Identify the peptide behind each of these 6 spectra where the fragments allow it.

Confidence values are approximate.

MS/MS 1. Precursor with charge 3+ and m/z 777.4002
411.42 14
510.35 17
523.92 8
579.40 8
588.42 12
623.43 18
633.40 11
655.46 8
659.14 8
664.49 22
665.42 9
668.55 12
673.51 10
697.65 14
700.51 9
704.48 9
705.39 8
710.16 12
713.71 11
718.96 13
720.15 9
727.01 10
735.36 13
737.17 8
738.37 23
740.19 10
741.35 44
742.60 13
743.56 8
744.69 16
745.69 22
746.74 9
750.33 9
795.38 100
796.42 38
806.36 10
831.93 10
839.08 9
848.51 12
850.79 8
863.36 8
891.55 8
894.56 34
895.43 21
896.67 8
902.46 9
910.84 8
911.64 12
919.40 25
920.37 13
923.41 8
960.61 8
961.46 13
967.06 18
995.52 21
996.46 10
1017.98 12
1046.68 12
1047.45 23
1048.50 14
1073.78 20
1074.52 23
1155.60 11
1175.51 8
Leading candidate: TYFAHDALQQC(cam)TVGDIVLLR(+10)
Estimated confidence: confident
Modifications: carbamidomethylation on C11 and a heavy SILAC label on R20
Precursor mass error: +1.0 ppm
Intensity explained: 51%
Fragment matches: 411.42 [y3] | 510.35 [y4] | 579.40 [b10-H2O²⁺] | 588.42 [b10²⁺] | 623.43 [y5] | 668.55 [b11²⁺] | 718.96 [b12²⁺] | 735.36 [b6] | 738.37 [y6] | 795.38 [y7] | 796.42 [y7 13C] | 806.36 [b7] | 894.56 [y8] | 895.43 [y8 13C] | 910.84 [b16²⁺] | 919.40 [b8] | 920.37 [b8 13C] | 960.61 [b17²⁺] | 995.52 [y9] | 996.46 [y9 13C] | 1047.45 [b9] | 1048.50 [b9 13C] | 1073.78 [b19²⁺] | 1155.60 [y10] | 1175.51 [b10]

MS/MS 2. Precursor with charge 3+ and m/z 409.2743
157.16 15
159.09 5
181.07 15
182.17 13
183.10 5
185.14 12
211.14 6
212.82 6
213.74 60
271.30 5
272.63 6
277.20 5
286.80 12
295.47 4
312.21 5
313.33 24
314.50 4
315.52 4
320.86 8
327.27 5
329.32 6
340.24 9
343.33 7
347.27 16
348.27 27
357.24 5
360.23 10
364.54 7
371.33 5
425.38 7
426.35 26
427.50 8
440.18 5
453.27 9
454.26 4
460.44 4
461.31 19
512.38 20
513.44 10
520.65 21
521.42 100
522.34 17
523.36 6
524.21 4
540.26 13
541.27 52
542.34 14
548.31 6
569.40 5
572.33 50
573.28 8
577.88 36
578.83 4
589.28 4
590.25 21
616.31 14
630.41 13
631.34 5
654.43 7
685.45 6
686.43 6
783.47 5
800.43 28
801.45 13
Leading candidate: AIR(+6)PQIDLK(+4)R(+6)
Estimated confidence: confident
Modifications: a heavy SILAC label on R3, a SILAC label on K9 and a heavy SILAC label on R10
Precursor mass error: +0.3 ppm
Intensity explained: 61%
Fragment matches: 157.16 [a2 or y2²⁺] | 181.07 [y1] | 185.14 [b2] | 213.74 [y3²⁺] | 286.80 [b5²⁺] | 313.33 [y2] | 329.32 [b3-H2O] | 347.27 [b3] | 426.35 [y3] | 427.50 [y3 13C] | 440.18 [y7²⁺] | 512.38 [y8-H2O²⁺] | 521.42 [y8²⁺] | 541.27 [y4] | 542.34 [y4 13C] | 572.33 [b5] | 573.28 [b5 13C] | 577.88 [y9²⁺] | 654.43 [y5] | 685.45 [b6] | 783.47 [b7-NH3] | 800.43 [b7] | 801.45 [b7 13C]

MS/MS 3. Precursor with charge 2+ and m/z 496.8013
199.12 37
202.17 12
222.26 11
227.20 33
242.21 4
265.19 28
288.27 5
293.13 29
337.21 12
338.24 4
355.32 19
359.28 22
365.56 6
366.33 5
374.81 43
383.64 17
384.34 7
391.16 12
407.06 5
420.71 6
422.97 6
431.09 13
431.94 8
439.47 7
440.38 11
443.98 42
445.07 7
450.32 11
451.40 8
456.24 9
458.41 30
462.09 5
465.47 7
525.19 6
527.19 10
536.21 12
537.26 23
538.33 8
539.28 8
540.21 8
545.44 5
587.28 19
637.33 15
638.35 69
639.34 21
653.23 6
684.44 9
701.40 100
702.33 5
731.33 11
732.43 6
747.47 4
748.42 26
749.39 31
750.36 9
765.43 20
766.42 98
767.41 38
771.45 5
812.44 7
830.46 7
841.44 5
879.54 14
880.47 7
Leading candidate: ILQTSIDAK(+4)
Estimated confidence: confident
Modifications: a SILAC label on K9
Precursor mass error: +2.9 ppm
Intensity explained: 45%
Fragment matches: 199.12 [a2] | 222.26 [y2] | 227.20 [b2] | 337.21 [y3 or b3-H2O] | 355.32 [b3] | 383.64 [y7²⁺] | 440.38 [y8²⁺] | 450.32 [y4] | 456.24 [b4] | 537.26 [y5] | 538.33 [y5 13C] | 638.35 [y6] | 748.42 [y7-H2O] | 749.39 [y7-NH3] | 750.36 [y7-NH3 13C] | 766.42 [y7] | 767.41 [y7 13C] | 771.45 [b7] | 879.54 [y8] | 880.47 [y8 13C]

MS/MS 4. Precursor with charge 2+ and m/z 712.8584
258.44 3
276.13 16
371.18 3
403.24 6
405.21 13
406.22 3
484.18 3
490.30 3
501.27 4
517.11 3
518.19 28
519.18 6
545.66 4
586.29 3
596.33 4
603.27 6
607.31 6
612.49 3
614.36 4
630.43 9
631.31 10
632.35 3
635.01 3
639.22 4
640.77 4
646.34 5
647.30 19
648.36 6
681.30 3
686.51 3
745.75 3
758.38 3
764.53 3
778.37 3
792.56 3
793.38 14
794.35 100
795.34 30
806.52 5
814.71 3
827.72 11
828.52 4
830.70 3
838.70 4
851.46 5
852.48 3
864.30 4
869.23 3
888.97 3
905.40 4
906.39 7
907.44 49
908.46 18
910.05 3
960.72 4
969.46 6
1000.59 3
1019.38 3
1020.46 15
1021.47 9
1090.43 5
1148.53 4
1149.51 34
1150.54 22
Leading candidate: FQELIFEDFAR(+10)
Estimated confidence: confident
Modifications: a heavy SILAC label on R11
Precursor mass error: +0.8 ppm
Intensity explained: 69%
Fragment matches: 276.13 [b2] | 403.24 [y3] | 405.21 [b3] | 406.22 [b3 13C] | 490.30 [a4] | 518.19 [y4 or b4] | 614.36 [b5-NH3] | 630.43 [y10-H2O²⁺] | 631.31 [b5] | 632.35 [b5 13C] | 647.30 [y5] | 648.36 [y5 13C] | 778.37 [b6] | 794.35 [y6] | 795.34 [y6 13C] | 907.44 [y7] | 908.46 [y7 13C] | 1020.46 [y8] | 1021.47 [y8 13C] | 1149.51 [y9] | 1150.54 [y9 13C]

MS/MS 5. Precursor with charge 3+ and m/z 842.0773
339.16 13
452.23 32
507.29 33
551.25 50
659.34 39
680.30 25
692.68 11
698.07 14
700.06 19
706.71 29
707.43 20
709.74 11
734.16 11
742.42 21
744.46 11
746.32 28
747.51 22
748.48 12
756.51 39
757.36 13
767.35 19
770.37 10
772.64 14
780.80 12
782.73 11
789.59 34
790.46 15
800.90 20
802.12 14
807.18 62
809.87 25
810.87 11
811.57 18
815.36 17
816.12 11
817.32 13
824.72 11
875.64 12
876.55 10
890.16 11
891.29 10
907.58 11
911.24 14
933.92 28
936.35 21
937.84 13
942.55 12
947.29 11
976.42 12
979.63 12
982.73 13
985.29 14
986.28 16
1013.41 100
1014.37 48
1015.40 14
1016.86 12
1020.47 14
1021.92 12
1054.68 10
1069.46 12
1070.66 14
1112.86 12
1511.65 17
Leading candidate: FNEEHIPDSPFVVPVASPSGD(cam)AR
Estimated confidence: unlikely
Fragment matches: 507.29 [y10²⁺] | 659.34 [y6] | 680.30 [y13²⁺] | 706.71 [b12²⁺] | 746.32 [y7] | 756.51 [b13²⁺] | 770.37 [b6] | 817.32 [y8] | 890.16 [b16²⁺] | 1013.41 [y10] | 1014.37 [y10 13C] | 1069.46 [b9] | 1511.65 [b13]

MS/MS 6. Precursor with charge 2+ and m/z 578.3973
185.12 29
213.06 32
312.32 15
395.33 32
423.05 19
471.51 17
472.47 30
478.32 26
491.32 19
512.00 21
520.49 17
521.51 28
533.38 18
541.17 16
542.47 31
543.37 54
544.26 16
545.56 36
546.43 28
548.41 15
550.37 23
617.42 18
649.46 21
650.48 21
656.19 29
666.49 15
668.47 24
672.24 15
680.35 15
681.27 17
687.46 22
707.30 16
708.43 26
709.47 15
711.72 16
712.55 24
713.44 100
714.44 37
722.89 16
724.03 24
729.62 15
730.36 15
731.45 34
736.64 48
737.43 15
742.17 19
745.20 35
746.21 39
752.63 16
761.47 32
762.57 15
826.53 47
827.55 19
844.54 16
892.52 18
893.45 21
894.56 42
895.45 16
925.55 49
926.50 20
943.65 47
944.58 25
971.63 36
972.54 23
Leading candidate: LVVLGIR(+10)PIR(+10)
Estimated confidence: confident
Modifications: a heavy SILAC label on R7 and a heavy SILAC label on R10
Precursor mass error: +2.9 ppm
Intensity explained: 26%
Fragment matches: 185.12 [y1 or a2] | 213.06 [b2] | 312.32 [b3] | 395.33 [y3] | 472.47 [y8²⁺] | 543.37 [y4-H2O] | 544.26 [y4-H2O 13C] | 731.45 [y6] | 761.47 [b7] | 762.57 [b7 13C] | 844.54 [y7] | 943.65 [y8] | 944.58 [y8 13C] | 971.63 [b9] | 972.54 [b9 13C]

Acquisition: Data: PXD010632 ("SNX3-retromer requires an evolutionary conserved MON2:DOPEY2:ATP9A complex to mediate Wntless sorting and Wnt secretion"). The sample is from Homo sapiens. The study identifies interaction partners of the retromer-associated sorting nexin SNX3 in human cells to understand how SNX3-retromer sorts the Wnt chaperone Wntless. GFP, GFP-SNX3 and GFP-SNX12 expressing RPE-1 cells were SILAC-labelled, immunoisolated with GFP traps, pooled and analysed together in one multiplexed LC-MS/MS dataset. Sample details: strain: RPE-1; material: cell lysate; extract: GFP nanotrap immunoprecipitation; silac channels: GFP (light), GFP-SNX3 (medium), GFP-SNX12 (heavy). Digest: trypsin. Instrument = LTQ Orbitrap Velos; fragmentation = CID. Fragment tolerance: 0.5 m/z.